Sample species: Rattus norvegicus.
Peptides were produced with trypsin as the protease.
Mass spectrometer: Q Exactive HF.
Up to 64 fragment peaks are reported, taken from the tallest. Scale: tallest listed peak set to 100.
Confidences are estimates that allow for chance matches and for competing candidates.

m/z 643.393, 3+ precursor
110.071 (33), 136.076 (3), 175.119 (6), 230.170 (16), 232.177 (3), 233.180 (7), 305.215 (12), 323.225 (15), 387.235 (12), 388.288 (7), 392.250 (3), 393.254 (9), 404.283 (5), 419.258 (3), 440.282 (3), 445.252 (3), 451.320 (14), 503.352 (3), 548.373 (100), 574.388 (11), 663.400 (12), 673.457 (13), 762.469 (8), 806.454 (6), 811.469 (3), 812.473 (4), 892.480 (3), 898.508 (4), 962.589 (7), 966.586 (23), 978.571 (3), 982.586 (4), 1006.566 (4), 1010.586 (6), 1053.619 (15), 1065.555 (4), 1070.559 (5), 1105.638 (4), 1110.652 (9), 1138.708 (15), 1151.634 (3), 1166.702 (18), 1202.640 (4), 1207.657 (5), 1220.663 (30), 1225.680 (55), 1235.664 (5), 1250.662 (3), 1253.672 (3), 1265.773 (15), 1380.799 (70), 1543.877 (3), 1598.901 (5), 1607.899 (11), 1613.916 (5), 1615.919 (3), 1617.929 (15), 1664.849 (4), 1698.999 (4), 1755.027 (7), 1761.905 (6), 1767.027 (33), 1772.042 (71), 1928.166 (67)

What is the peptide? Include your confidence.
(+304.21)-NK(+304.21)N(+0.98)SIVDPK(+304.21), probability 0.98

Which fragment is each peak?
[(451.320, "y1"), (548.373, "y2"), (663.400, "y3"), (762.469, "y4"), (962.589, "y6"), (419.258, "b1"), (966.586, "b3"), (1053.619, "b4"), (1166.702, "b5"), (1265.773, "b6"), (1380.799, "b7"), (1138.708, "a5"), (1928.166, "p"), (305.215, "whole tag")]

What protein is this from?
1-phosphatidylinositol 4,5-bisphosphate phosphodiesterase delta-1 (Plcd1, P10688), residues 647 to 655.

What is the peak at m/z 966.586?
Assignment for m/z 966.586: b3, i.e. the first 3 residues (NKN), charge 1+.